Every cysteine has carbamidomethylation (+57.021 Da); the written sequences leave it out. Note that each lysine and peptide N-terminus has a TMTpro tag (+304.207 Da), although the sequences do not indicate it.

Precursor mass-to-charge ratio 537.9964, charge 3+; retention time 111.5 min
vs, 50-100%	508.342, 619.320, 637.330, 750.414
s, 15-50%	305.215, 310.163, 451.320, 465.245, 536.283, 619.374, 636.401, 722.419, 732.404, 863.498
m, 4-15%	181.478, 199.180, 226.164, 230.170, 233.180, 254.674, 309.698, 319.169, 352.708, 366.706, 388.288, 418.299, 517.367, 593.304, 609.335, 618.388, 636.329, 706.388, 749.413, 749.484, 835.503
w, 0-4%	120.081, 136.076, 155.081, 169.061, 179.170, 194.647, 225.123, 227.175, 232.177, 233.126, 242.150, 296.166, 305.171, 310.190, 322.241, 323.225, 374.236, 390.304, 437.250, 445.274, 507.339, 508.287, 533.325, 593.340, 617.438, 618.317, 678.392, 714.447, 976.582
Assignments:
y1: 451.320
y1 2+: 226.164
y2: 508.342
y2 2+: 254.674
y3: 636.401
y4: 749.484
b1: 465.245
b2: 536.283
b3: 637.330
b4: 750.414
b5: 863.498
b6: 976.582
y3-H2O: 618.388
y3-NH3: 619.374
y3-NH3 2+: 310.190
b3-H2O: 619.320
b4-H2O: 732.404
a1: 437.250
a2: 508.287
a3: 609.335
a4: 722.419
a5: 835.503
internal IL-CO: 199.180
internal IL: 227.175
internal LQ: 242.150
cleaved tag: 305.215
Peptide call: CATILLQGK
P(correct): 0.99
Modified residues: only the fixed ones
Error: -0.1 ppm
Matched intensity: 77%
Bonds covered: 8 of 8
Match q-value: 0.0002
Protein: Sodium/potassium-transporting ATPase subunit alpha-3 (Atp1a3, Q6PIC6)
Protein's organism: Mus musculus
Observed mass: 1610.967 Da
Order not fixed by the main ion series: none

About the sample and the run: Species listed for the study: Homo sapiens and Mus musculus. Cleaved with trypsin. Instrument: Orbitrap Eclipse, HCD.